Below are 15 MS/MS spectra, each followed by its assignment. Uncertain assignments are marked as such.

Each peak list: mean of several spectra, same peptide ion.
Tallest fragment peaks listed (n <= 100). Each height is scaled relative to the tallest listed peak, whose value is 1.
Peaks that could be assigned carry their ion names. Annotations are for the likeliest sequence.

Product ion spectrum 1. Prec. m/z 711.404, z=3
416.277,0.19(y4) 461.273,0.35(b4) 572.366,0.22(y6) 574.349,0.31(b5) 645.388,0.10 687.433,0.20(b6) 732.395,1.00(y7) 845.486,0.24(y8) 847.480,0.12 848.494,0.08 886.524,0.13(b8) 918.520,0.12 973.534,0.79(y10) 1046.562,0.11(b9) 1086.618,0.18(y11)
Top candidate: ALLYIIAQC(cam)LGAIC(cam)GVGLVK
Probability: 0.99

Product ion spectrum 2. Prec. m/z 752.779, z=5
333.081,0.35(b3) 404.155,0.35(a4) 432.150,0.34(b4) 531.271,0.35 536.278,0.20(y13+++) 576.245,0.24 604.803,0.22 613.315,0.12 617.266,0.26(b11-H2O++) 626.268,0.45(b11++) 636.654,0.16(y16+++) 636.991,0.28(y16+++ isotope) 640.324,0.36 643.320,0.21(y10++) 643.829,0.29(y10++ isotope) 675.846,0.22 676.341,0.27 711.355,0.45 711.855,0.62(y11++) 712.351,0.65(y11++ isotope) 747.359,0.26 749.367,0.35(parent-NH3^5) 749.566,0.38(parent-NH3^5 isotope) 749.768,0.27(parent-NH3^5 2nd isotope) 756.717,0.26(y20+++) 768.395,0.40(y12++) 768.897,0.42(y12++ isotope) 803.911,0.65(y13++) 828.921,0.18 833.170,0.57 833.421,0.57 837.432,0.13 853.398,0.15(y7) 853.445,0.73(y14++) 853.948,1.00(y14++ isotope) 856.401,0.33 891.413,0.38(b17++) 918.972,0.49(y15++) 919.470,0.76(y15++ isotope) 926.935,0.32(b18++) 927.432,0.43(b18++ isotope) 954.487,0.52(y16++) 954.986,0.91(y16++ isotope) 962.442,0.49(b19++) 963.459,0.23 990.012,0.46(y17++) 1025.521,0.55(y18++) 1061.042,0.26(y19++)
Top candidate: DC(cam)GVPHVTFHTIGAFAAAAMVALHLYRPEVHTDR
Probability: 0.90

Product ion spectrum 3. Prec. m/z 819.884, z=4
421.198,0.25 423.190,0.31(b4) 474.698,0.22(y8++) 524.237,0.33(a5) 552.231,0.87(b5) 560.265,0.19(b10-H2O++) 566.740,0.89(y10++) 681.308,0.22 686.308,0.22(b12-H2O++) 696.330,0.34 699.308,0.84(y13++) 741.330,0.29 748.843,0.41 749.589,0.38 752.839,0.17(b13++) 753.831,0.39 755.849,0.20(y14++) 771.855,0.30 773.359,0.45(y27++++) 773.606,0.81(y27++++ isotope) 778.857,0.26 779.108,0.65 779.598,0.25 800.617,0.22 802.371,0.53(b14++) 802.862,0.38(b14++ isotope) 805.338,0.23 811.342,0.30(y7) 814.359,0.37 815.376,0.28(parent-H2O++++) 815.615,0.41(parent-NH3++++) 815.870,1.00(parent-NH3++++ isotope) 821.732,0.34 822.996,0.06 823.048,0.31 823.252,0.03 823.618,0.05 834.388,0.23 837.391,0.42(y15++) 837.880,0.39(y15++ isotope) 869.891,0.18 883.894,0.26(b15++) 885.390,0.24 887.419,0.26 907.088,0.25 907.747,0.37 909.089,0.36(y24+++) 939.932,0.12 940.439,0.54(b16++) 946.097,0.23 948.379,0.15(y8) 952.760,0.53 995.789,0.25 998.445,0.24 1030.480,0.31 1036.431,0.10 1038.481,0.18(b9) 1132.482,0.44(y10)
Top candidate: ADVHEPEIFVDHDVYLPPAPSHHDAHGQF
Probability: 0.90

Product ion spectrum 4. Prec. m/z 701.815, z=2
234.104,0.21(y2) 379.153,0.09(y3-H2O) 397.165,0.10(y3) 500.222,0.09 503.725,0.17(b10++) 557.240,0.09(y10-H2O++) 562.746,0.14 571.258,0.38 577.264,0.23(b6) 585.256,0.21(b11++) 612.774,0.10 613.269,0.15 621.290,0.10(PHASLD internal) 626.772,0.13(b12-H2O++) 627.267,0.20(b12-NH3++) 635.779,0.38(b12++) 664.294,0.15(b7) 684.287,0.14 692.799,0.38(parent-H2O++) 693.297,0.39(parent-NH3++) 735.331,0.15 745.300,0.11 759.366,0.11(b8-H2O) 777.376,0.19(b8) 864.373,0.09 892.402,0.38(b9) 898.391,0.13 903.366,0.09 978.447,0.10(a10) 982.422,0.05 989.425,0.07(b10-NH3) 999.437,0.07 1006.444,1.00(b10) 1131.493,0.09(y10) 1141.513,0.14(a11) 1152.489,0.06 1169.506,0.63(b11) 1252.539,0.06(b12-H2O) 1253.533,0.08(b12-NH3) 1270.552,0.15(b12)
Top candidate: AAEPHASLDNYTN
Probability: 0.99

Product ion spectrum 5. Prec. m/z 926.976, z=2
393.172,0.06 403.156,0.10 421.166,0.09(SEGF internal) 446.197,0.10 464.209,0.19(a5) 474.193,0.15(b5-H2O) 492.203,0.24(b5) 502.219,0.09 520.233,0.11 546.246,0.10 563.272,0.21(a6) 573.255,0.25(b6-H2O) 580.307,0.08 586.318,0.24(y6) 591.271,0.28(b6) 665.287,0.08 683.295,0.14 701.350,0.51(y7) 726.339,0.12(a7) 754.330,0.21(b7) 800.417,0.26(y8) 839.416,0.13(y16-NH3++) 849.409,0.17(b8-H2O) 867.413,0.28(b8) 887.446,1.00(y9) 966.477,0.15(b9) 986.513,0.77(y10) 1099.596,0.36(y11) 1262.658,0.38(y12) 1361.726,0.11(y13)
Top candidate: ASEGFVYLVSVN(deam)GVTGPR
Probability: 0.90

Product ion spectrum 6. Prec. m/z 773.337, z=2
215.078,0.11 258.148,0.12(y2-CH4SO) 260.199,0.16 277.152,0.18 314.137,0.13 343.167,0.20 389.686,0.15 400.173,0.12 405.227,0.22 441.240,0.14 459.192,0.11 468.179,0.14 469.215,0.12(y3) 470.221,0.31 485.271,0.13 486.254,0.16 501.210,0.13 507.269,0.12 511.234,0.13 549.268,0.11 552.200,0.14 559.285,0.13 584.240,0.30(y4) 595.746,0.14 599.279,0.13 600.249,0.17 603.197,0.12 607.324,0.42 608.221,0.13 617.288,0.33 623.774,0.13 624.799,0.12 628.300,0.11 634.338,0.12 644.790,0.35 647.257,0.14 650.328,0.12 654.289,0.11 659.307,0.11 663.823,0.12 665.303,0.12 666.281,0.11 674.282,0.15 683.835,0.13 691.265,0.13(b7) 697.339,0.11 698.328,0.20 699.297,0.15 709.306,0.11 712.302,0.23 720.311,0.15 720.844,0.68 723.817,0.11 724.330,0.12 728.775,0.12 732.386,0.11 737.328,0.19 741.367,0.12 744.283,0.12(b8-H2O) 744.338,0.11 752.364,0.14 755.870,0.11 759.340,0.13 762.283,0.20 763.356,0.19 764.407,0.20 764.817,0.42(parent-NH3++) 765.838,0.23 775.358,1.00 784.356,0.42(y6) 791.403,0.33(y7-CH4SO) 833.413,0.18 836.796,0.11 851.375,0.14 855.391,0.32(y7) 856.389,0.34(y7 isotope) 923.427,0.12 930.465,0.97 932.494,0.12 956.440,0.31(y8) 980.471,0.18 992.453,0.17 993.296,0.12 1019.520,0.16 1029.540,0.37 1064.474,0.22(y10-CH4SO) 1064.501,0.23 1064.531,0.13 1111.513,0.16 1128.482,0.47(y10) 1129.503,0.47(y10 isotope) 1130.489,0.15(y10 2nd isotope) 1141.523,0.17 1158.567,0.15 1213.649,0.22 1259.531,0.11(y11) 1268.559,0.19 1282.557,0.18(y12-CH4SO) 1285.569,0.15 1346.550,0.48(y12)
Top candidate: AQSMGDTASLDFM(ox)R
Probability: 0.99

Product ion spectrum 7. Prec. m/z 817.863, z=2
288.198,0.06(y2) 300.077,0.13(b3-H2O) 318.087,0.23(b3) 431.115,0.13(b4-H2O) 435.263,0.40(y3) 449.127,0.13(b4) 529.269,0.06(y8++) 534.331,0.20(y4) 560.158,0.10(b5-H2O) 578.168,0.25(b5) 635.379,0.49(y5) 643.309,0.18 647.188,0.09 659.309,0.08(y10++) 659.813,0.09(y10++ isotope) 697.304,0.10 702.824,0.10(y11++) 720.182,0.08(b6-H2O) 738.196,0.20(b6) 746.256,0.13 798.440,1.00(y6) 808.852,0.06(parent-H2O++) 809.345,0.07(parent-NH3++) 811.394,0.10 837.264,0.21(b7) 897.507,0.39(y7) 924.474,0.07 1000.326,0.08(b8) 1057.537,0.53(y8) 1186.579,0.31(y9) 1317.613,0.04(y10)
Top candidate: DDSMEC(cam)VYTVFIR
Probability: 0.99

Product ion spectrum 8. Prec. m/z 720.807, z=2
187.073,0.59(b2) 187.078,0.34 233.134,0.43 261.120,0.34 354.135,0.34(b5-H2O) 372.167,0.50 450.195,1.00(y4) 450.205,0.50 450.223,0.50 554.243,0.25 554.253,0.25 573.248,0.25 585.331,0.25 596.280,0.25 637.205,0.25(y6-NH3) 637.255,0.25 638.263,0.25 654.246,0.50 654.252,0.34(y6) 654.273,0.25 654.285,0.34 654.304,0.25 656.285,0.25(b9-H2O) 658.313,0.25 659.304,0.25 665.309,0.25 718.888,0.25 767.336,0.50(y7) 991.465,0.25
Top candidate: DAAGGAGSSIGM(ox)GPYN
Probability: 0.90

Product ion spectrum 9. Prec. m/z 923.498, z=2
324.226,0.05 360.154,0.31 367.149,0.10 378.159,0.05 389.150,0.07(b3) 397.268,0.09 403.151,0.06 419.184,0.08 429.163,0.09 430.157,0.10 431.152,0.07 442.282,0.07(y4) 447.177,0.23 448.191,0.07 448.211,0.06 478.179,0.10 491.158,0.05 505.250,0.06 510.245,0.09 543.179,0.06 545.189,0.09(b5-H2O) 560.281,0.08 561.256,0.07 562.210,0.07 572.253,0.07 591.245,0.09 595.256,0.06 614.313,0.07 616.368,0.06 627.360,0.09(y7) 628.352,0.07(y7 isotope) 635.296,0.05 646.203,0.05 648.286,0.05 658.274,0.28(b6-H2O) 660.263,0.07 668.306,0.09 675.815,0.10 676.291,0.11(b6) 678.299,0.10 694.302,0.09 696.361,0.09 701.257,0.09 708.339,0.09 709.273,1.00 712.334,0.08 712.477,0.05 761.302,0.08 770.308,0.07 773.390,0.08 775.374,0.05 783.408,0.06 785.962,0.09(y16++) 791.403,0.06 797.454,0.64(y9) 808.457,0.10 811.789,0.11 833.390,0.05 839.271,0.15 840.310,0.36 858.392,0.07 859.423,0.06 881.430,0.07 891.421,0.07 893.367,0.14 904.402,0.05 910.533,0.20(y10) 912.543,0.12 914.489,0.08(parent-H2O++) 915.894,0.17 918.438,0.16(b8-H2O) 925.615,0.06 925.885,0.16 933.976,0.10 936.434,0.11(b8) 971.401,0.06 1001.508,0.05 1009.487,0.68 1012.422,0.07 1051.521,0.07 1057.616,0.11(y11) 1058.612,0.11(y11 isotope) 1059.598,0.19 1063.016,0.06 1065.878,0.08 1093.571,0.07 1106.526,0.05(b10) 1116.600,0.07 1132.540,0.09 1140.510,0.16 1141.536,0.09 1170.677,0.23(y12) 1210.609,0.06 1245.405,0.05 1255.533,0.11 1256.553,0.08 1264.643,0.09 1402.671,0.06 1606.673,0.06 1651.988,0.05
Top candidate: C(cam)DLSSLLFIGIGGAPLGR
Probability: 0.99

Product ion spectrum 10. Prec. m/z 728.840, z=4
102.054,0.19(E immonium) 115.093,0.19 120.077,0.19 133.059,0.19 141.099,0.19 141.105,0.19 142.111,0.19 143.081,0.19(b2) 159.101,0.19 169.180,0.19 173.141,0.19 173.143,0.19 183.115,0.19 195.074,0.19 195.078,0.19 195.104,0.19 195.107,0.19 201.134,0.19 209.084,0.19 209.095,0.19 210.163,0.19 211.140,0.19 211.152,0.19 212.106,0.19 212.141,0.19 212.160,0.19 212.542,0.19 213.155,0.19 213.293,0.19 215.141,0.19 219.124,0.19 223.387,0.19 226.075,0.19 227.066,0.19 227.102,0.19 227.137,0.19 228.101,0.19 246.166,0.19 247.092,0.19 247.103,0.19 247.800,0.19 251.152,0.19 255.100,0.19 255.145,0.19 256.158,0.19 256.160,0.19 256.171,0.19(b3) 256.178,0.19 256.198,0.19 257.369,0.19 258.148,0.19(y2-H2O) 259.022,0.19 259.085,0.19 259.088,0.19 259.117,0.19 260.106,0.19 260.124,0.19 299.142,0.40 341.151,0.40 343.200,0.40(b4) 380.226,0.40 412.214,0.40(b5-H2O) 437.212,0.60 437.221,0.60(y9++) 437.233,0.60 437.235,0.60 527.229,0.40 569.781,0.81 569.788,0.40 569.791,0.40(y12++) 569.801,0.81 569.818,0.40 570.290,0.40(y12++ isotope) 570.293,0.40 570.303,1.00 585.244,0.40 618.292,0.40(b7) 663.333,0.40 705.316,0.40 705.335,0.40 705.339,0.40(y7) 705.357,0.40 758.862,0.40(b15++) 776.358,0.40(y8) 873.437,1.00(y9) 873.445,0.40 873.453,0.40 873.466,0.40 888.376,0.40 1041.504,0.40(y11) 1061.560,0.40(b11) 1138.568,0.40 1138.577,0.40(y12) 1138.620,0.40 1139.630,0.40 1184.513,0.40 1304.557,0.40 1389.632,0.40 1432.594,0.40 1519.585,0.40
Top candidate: AAISSSTDTARDPDQEEPPAPASAAEAEK
Probability: 0.90

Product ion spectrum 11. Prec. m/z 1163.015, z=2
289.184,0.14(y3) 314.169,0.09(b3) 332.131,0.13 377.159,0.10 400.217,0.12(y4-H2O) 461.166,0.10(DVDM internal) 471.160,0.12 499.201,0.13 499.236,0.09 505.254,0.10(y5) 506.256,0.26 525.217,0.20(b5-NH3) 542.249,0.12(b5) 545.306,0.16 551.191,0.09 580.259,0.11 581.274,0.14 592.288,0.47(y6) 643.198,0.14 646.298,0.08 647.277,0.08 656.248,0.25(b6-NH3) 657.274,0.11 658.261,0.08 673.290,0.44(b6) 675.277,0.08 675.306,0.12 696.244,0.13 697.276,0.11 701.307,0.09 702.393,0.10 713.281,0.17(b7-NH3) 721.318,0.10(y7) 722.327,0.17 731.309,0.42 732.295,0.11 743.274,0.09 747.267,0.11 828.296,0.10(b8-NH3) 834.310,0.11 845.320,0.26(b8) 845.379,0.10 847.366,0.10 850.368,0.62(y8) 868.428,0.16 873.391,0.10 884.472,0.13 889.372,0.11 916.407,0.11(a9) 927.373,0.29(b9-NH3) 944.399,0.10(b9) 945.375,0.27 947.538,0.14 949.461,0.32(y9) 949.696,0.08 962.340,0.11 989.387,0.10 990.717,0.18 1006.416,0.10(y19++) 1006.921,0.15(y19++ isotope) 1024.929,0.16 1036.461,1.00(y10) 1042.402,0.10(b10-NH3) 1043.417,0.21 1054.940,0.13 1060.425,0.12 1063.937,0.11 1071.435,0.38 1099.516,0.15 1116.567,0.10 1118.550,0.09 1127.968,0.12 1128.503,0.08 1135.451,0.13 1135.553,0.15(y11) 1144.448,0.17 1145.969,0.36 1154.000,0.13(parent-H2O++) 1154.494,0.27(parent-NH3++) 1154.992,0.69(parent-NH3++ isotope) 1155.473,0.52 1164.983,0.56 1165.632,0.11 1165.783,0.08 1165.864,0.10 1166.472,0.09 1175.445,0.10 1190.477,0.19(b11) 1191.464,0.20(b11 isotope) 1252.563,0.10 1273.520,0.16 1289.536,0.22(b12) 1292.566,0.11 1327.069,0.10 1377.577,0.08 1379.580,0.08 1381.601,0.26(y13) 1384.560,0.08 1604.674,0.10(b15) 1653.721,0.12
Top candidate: ALENNMGDVDMVSVEESSEAAK
Probability: 0.99

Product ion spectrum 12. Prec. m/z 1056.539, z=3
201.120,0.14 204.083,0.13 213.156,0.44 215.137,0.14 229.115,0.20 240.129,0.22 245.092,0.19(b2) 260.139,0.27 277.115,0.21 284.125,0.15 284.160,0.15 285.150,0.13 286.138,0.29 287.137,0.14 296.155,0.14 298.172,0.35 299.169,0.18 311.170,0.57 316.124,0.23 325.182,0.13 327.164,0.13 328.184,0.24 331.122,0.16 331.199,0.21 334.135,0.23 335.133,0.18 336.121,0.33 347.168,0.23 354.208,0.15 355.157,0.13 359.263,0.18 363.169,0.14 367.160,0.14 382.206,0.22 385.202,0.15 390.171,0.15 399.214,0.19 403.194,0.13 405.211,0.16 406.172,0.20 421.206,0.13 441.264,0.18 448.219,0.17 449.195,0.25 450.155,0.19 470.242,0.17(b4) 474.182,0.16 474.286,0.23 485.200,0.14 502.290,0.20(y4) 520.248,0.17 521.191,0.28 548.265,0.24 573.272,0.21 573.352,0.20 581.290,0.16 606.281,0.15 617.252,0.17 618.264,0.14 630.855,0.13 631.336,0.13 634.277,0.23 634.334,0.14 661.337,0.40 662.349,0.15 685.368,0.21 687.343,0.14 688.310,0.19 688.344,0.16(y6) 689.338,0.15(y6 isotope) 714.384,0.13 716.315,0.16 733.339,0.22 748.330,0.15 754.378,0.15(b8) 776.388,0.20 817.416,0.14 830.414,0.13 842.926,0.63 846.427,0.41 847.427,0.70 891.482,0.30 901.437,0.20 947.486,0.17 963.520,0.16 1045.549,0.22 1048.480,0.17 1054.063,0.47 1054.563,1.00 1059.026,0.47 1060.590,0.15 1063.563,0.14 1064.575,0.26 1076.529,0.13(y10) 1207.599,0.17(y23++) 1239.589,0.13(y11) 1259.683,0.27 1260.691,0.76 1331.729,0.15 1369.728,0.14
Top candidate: (ac)-AMKPAAAAPPTPAAAHSVFVYGSLMADEVVR
Probability: 0.30
Alternatives: AMK(ac)PAAAAPPTPAAAHSVFVYGSLMADEVVR, probability 0.30
Same sequence; the site is what is uncertain.

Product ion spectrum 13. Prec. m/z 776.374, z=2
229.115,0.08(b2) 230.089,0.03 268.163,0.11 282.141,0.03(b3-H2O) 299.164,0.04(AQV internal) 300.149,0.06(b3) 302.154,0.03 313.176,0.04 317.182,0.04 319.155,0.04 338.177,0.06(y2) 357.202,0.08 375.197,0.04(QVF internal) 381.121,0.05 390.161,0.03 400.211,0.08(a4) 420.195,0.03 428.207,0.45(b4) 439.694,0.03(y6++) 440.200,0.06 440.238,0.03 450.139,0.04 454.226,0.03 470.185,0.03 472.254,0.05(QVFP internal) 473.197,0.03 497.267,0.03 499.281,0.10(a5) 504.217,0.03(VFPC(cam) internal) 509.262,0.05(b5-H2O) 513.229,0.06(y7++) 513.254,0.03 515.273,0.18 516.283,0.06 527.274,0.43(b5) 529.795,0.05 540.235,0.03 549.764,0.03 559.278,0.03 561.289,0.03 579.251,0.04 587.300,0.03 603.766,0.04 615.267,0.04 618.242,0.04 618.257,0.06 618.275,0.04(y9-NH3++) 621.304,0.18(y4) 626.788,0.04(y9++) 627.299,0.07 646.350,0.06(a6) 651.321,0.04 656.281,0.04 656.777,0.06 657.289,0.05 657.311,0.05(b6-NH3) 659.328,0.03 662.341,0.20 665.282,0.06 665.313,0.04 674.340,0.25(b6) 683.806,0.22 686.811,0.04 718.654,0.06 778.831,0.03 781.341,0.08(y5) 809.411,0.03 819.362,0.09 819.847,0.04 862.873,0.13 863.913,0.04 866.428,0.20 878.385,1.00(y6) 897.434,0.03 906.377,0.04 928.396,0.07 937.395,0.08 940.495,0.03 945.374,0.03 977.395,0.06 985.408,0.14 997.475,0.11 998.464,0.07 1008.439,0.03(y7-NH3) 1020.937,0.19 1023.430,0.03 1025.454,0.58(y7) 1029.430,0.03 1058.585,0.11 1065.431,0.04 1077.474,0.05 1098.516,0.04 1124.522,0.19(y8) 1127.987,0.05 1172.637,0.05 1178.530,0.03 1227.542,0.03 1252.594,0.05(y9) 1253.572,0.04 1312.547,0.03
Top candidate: DLAQVFPC(cam)PWYR
Probability: 0.99

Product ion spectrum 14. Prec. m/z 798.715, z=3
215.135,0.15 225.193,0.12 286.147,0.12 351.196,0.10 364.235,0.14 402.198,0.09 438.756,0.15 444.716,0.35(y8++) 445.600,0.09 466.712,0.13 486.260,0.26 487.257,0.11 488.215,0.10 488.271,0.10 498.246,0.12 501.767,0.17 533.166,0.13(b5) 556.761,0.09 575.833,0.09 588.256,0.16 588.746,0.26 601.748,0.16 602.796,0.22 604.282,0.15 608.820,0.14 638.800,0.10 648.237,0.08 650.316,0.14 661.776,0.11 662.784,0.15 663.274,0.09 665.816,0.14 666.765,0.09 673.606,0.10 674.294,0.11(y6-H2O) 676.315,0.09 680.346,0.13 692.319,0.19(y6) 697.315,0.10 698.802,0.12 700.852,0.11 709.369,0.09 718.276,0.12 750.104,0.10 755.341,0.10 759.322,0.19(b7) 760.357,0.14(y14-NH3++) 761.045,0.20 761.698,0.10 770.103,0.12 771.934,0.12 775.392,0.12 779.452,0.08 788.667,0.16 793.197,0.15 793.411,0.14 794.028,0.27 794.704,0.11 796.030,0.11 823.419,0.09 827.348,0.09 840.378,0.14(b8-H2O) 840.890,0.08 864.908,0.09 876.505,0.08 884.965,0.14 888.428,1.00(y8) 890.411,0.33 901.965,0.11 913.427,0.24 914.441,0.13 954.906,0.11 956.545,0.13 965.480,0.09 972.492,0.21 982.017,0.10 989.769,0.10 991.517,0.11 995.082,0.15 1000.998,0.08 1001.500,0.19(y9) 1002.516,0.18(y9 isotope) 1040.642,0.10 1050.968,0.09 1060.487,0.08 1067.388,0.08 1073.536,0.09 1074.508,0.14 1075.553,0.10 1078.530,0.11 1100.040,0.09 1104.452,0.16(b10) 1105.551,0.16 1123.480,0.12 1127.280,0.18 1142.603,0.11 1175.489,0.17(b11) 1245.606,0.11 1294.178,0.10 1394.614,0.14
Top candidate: C(cam)EGDAIIVMDAFALPVEGTETR
Probability: 0.90

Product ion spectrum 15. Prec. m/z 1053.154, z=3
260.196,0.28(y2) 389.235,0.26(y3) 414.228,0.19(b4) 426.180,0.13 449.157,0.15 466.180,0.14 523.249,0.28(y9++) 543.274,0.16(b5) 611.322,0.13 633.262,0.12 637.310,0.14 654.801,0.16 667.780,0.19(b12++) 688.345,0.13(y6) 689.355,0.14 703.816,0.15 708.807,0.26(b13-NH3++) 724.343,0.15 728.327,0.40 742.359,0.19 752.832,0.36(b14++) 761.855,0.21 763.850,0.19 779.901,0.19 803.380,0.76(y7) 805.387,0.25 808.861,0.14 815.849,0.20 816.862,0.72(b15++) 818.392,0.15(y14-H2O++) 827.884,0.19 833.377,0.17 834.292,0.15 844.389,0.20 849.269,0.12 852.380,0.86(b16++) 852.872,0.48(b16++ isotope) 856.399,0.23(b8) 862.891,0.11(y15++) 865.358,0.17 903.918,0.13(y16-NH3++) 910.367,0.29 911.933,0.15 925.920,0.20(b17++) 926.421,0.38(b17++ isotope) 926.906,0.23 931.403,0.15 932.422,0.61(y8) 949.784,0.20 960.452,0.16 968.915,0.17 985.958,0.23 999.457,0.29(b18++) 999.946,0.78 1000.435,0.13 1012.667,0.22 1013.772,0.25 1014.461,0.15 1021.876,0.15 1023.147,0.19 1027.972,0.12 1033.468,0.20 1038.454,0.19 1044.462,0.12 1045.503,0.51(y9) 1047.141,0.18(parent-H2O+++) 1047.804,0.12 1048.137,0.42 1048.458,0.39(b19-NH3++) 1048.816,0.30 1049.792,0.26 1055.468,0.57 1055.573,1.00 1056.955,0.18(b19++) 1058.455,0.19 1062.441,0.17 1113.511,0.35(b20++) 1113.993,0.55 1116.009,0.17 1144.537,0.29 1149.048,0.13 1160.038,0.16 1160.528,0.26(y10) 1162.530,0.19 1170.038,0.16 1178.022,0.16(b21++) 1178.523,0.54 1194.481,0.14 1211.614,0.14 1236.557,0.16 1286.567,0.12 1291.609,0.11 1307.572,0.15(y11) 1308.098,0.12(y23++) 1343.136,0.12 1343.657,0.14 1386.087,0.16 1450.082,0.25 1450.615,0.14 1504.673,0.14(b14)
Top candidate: DKGLEPSEFEDSVAQAFFDLEN(deam)GNQELK
Probability: 0.85
Alternatives: DKGLEPSEFEDSVAQAFFDLENGN(deam)QELK, probability 0.10; DKGLEPSEFEDSVAQAFFDLENGNQ(deam)ELK, probability 0.05
Same sequence; the site is what is uncertain.

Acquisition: Sampled organism(s): Zea mays. Fragmentation technique: CID.